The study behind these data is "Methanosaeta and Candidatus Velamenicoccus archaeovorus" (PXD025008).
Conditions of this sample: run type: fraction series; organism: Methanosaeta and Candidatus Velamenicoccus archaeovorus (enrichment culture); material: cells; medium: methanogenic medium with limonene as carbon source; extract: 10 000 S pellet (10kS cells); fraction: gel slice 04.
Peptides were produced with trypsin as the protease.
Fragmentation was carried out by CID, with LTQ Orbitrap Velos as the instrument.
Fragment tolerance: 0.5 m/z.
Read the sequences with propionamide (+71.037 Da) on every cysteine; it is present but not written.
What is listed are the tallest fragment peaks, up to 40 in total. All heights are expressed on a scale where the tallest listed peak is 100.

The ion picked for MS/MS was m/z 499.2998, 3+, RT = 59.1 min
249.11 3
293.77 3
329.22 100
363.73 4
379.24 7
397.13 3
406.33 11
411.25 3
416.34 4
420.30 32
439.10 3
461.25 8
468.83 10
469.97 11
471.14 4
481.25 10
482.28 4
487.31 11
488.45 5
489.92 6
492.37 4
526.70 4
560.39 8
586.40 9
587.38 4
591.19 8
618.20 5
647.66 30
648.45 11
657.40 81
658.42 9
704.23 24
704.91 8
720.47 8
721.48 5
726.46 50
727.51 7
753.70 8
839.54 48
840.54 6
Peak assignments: y4 = 461.25 | y5 = 560.39 | y6 = 657.40 | y6++ = 329.22 | b6 = 726.46 | b6++ = 363.73 | b7 = 839.54 | b7++ = 420.30 | b8++ = 468.83 | b7-H2O++ = 411.25 | y6 isotope = 658.42 | b6 isotope = 727.51 | b7 isotope = 840.54
Putative peptide: RLILDDLPVINSK
ID confidence: fairly high, 90%
PTMs: none
Chemical formula: C67H118N18O20
Theoretical neutral mass: 1494.8770 Da
Error: +0.4 ppm
Explained intensity: 63%
Bond coverage: 4 of 12
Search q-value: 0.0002
Precursor neutral mass: 1494.878 Da
Order taken from the database: R1-D6, I10-K13